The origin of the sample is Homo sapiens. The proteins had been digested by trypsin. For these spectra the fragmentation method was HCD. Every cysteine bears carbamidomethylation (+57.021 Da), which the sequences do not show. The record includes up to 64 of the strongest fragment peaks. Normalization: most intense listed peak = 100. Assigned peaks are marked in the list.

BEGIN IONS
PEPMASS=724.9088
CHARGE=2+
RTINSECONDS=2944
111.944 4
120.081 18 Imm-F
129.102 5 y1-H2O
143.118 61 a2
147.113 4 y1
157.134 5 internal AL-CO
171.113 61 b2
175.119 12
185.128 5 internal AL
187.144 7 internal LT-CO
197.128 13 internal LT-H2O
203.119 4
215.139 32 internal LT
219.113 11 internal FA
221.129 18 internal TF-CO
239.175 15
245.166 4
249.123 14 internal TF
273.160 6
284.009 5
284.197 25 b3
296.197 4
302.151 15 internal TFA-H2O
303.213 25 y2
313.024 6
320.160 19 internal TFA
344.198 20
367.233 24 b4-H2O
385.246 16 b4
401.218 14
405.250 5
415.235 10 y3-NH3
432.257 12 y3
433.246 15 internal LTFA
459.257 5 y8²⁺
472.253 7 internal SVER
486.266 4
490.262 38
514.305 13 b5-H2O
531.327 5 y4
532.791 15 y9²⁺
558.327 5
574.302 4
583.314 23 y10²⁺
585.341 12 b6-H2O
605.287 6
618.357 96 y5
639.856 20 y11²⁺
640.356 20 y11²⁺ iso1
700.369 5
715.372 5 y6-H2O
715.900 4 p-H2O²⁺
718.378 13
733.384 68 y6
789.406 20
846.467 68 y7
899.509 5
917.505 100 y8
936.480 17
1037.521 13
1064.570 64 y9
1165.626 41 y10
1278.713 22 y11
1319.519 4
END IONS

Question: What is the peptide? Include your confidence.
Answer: AVLTFALDSVERK (very strong, 99%)

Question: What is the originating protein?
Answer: Exosome complex component RRP46 (EXOSC5, Q9NQT4), residues 179 to 191.

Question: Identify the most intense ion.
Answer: Peak at m/z 917.505, assigned y8: the last 8 residues (ALDSVERK), charge 1+.

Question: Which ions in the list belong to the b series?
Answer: b2, b3 and b4.